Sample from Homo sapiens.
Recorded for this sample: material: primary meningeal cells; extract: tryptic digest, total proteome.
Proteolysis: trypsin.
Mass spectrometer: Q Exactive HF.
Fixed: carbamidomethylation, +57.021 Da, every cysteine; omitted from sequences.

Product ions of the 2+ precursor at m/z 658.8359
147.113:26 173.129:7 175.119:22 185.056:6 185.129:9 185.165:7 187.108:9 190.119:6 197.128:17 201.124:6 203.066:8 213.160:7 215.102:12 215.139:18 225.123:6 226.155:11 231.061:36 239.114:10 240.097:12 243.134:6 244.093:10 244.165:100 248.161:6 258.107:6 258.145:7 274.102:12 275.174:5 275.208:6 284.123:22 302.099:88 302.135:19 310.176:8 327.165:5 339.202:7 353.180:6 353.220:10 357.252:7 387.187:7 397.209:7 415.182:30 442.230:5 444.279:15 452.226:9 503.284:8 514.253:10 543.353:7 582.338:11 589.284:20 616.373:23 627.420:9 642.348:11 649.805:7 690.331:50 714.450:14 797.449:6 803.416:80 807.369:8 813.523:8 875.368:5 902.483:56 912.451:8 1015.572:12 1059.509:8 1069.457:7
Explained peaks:
y_1 +R	175.119
y_3 +YN	452.226
y_4 +H	589.284
y_5 +T	690.331
y_6 +I	803.416
y_7 +V	902.483
y_8 +L	1015.572
b_2 +DD	231.061
b_3 +A	302.099
b_4 +L	415.182
b_5 +V	514.253
a_2	203.066
a_3	274.102
a_4	387.187
AL internal	185.129
LV-CO internal	185.165
IT-H2O internal	197.128
LV internal	213.160
IT internal	215.139
TH internal	239.114
Assignment: DDALVITHYNR - confident, 99%
Modifications: none; Molecular formula: C57H89N17O19; Theoretical neutral mass: 1315.6521 Da; From protein: Zinc finger protein ZPR1 (ZPR1, O75312); Position in protein: 214-224; Organism: Homo sapiens; Observed mass: 1315.657 Da